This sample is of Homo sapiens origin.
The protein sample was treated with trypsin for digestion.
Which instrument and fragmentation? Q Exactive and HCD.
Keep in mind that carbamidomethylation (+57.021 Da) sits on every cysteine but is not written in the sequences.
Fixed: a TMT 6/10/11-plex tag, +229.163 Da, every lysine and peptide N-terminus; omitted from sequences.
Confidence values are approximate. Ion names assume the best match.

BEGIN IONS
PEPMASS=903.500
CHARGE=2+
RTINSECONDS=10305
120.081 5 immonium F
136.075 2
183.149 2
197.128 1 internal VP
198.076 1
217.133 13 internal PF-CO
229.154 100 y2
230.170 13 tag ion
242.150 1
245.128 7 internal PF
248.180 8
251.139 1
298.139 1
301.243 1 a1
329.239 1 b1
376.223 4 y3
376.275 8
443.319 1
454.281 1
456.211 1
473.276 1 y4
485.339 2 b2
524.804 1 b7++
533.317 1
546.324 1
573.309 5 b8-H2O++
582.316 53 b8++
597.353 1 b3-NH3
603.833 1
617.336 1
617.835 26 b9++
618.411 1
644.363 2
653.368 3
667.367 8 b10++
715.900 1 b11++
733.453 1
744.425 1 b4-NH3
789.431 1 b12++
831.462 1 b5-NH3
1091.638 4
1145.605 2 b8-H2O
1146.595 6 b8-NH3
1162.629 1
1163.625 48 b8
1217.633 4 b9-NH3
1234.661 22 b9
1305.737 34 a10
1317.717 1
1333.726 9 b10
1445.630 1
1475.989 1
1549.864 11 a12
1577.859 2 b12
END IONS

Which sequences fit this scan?
VREFSVTDAVPFPI
Confidence in the match: 99%

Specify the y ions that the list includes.
y2, y3 and y4.

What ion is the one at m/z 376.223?
The ion y3 accounts for m/z 376.223: the last 3 residues (FPI), charge 1+.

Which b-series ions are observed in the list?
b1, b2, b7, b8, b9, b10, b11 and b12.